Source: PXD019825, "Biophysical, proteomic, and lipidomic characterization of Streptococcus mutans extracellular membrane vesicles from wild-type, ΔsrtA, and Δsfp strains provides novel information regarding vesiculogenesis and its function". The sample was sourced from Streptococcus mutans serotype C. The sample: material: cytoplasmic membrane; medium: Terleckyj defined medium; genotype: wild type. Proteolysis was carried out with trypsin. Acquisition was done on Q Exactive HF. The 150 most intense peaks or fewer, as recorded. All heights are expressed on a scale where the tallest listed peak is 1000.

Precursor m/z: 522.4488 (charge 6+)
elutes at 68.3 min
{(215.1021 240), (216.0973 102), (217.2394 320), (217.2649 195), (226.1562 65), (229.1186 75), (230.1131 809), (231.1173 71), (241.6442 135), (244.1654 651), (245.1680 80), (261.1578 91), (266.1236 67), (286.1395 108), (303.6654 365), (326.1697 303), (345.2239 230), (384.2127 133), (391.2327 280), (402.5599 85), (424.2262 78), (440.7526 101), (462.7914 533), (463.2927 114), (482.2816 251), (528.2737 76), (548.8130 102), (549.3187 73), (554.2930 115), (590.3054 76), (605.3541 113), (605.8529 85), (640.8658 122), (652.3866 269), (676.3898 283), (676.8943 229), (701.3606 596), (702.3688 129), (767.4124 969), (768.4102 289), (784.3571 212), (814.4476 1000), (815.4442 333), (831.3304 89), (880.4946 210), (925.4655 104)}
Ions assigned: y3+ at 345.2239, y4+ at 482.2816, y4++ at 241.6442, y6+ at 652.3866, y7+ at 767.4124, y7++ at 384.2127, y8+ at 880.4946, y8++ at 440.7526, y11+++ at 402.5599, b2+ at 216.0973, int. IN[Deamidated]G at 286.1395, int. LPD at 326.1697, int. PNTSK at 528.2737, y7+ iso1 at 768.4102
Plausible peptides:
#1 TNGDGYKGLIHQPNTSKLPDLIN[Deamidated]GIHAVR (0.90)
Mods: deamidation on N23
Formula: C137H221N41O43
Theoretical neutral mass: 3128.6367 Da
Error: +4.0 ppm
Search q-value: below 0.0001
Protein match: Phospho-2-dehydro-3-deoxyheptonate aldolase (IGS65_009270, A0AAX1K274)
Order taken from the database: T1-N2, G3-L18, P19-L21, G24-I25, A27-R29